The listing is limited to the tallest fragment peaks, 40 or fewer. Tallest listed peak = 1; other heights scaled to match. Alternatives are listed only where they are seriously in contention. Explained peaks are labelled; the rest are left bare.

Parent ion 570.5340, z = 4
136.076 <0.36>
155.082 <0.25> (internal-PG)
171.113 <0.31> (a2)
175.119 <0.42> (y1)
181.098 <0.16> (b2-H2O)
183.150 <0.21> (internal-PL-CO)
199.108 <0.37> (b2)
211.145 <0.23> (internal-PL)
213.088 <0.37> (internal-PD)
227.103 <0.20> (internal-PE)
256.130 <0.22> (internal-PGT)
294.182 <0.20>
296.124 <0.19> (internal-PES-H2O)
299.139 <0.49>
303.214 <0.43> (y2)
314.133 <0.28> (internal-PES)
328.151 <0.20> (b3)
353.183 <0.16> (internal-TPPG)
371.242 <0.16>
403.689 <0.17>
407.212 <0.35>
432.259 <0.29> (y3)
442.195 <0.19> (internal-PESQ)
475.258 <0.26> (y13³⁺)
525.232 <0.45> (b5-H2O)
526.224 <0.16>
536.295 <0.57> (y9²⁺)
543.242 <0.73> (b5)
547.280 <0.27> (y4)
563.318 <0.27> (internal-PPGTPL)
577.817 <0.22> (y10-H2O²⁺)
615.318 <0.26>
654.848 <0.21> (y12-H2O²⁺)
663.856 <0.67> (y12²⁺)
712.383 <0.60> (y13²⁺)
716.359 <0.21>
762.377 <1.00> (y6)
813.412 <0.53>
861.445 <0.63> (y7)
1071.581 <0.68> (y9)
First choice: TPESQPDTPPGTPLVSQDEKR [very high, 99%]
Chemical formula: C96H155N27O37
Mass error: -0.4 ppm
From protein: Bifunctional polynucleotide phosphatase/kinase (PNKP, Q96T60)
Location: 111-131
Taxon: Homo sapiens
Measured neutral mass: 2278.107 Da
Stretches of unproven order: T1-P2, S4-Q5, P6-T8, P10-T12, P13-L14, S16-Q17

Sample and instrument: Sample species: Homo sapiens. Proteolysis: trypsin. The technique used to fragment the peptides was HCD.